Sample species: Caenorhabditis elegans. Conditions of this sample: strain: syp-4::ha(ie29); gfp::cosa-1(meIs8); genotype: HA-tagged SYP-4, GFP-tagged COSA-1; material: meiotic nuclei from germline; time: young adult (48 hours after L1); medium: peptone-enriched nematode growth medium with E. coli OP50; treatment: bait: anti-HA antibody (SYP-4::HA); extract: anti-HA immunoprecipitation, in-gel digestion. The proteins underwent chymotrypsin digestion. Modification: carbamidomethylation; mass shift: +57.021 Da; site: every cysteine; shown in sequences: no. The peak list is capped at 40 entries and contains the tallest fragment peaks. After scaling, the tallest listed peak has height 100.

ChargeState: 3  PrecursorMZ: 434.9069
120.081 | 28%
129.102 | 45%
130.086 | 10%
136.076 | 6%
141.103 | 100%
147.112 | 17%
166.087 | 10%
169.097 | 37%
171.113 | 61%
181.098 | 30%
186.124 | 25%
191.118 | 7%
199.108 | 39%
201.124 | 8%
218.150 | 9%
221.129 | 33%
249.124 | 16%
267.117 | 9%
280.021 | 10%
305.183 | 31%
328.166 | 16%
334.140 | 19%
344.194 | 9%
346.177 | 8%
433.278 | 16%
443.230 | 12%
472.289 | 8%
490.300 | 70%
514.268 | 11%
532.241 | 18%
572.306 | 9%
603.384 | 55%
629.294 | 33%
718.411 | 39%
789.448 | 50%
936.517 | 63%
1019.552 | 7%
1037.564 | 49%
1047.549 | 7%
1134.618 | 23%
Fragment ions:
- 120.08: Imm-F
- 129.10: y1-18
- 130.09: y1-17
- 141.10: a2
- 147.11: y1
- 169.10: b2
- 171.11: internal-LG
- 181.10: internal-PT-18
- 186.12: internal-GK
- 199.11: internal-PT
- 201.12: y2-17
- 218.15: y2
- 221.13: internal-TF-28
- 249.12: internal-TF
- 305.18: y3
- 328.17: internal-PTF-18
- 334.14: internal-FAD
- 344.19: internal-GKSA
- 346.18: internal-PTF
- 433.28: y4
- 443.23: internal-PPTF
- 472.29: y5-18
- 490.30: y5
- 514.27: b5
- 532.24: internal-PTFAD
- 603.38: y6
- 629.29: internal-PPTFAD
- 718.41: y7
- 789.45: y8
- 936.52: y9
- 1019.55: y10-18
- 1037.56: y10
- 1134.62: y11
Best match: APPTFADLGKSAK [very high]
Calculated monoisotopic mass: 1301.6980 Da | Error: +0.7 ppm | Matched intensity: 94% | Backbone bonds with an ion: 11 of 12 | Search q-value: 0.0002 | Protein match: Probable voltage-dependent anion-selective channel (vdac-1, Q21752) | Species: Caenorhabditis elegans | Precursor neutral mass: 1301.699 Da